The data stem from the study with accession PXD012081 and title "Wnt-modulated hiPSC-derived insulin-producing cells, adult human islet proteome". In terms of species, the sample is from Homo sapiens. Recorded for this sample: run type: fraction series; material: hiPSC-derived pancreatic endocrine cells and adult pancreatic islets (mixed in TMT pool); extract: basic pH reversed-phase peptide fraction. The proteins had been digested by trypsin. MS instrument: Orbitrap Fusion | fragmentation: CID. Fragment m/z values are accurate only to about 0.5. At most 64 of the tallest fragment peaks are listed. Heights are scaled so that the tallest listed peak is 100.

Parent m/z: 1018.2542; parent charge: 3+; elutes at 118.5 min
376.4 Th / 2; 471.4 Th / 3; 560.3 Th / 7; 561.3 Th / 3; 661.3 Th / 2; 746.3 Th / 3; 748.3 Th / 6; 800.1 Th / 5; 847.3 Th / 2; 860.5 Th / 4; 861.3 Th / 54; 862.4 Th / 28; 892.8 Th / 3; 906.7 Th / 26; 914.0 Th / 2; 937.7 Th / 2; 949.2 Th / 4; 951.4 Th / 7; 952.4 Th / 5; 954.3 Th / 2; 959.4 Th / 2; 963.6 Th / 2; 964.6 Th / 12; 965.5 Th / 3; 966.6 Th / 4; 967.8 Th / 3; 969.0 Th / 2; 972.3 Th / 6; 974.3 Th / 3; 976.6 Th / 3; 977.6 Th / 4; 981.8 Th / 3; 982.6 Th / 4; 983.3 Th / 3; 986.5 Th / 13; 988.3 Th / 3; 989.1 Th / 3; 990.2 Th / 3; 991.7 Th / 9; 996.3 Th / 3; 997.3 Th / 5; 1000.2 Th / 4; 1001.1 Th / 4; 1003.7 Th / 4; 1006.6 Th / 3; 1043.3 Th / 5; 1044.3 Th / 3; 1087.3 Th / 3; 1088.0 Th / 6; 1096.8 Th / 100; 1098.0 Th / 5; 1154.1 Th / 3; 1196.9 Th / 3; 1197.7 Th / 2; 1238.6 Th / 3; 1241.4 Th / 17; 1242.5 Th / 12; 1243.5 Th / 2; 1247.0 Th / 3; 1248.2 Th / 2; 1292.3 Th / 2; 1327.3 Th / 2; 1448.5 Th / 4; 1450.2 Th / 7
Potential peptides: {"(+229.16)-GIASTSDPPTANIK(+229.16)PTPVVSTPSK(+229.16)": "near certain, 99%"}
Modified residues: a TMT 6/10/11-plex tag on the N-terminus, a TMT 6/10/11-plex tag on K14 and a TMT 6/10/11-plex tag on K24
Molecular formula: C127[13C]12H233N30[15N]3O42
Explained intensity: 58%
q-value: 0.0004
Protein match: Nucleoprotein TPR (TPR, P12270)
Taxon: Homo sapiens
Measured neutral mass: 3051.741 Da
Explained peaks: [(560.3, "y3"), (561.3, "y3 isotope"), (661.3, "y4"), (746.3, "b6"), (748.3, "y5"), (847.3, "y6"), (861.3, "b7"), (862.4, "b7 isotope"), (906.7, "b14 2+"), (949.2, "y14 2+"), (1096.8, "y17 2+"), (1154.1, "y18 2+"), (1241.4, "y10"), (1242.5, "y10 isotope")]